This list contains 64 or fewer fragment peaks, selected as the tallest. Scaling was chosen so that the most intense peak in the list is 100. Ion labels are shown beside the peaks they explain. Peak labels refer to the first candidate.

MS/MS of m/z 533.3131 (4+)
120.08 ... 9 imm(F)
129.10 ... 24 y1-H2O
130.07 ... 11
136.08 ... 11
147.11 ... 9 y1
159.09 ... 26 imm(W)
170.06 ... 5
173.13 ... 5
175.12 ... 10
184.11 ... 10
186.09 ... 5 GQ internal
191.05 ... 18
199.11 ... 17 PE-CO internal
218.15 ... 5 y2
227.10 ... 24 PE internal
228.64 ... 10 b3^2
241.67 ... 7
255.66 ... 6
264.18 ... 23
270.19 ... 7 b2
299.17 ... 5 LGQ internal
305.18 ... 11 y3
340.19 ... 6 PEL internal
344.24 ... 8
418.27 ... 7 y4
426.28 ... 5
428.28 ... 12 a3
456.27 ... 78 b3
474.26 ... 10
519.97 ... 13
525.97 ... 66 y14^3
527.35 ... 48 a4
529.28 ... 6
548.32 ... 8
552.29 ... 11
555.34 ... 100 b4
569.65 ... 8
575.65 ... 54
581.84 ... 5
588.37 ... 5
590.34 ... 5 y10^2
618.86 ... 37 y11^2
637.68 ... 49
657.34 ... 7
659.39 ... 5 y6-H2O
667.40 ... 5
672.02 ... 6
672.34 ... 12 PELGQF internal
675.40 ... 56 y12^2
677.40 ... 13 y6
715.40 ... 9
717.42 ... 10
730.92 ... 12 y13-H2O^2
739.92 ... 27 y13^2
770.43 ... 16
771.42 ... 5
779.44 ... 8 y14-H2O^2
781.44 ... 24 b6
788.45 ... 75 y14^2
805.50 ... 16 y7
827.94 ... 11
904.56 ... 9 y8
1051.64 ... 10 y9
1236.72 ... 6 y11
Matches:
- RIWVPELGQFVKMKISAK - near certain, 99%
Calculated monoisotopic mass: 2129.2183 Da; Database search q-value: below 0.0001; Taxon: Akkermansia muciniphila; Residues whose order the peaks leave open: R1-I2, M13-K14

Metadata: Taxonomy: Akkermansia muciniphila ATCC BAA-835. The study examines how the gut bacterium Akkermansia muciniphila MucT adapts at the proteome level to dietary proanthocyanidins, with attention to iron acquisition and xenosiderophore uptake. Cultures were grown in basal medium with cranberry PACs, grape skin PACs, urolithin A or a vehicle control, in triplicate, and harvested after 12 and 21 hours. The sample: strain: MucT (ATCC BAA-835); material: cells; medium: basal medium; treatment: vehicle control; time: 21 h. Digested with trypsin. Acquired on Orbitrap Exploris 480 with HCD.